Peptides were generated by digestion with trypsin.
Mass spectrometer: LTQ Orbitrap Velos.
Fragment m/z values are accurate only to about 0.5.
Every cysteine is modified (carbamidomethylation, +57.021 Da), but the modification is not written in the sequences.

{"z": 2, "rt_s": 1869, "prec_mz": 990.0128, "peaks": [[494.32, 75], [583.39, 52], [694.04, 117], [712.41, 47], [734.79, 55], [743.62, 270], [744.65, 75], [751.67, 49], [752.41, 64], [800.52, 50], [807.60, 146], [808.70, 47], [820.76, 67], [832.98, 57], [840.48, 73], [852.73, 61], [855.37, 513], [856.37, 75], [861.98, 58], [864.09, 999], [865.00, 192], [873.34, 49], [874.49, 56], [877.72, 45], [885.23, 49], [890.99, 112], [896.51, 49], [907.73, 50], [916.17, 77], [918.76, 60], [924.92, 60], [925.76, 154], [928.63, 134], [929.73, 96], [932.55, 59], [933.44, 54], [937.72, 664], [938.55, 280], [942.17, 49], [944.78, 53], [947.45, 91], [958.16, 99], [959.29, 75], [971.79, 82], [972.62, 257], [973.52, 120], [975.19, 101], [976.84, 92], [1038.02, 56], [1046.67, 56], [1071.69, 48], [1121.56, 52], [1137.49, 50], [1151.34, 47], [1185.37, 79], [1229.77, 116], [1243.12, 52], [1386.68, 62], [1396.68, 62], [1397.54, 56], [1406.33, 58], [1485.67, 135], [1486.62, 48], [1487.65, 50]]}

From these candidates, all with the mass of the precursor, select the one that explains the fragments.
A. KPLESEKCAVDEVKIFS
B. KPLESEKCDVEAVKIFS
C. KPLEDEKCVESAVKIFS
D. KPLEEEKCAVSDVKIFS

KPLEDEKCVESAVKIFS, option C.

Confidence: almost certain
Identified fragments: 494.32 [y4], 583.39 [b5], 694.04 [b12^2+], 712.41 [b6], 743.62 [b13^2+], 807.60 [b14^2+], 840.48 [b7], 864.09 [b15^2+], 937.72 [b16^2+], 1121.56 [y10-18], 1386.68 [b12], 1396.68 [y12], 1397.54 [y12 isotope], 1485.67 [b13], 1486.62 [b13 isotope]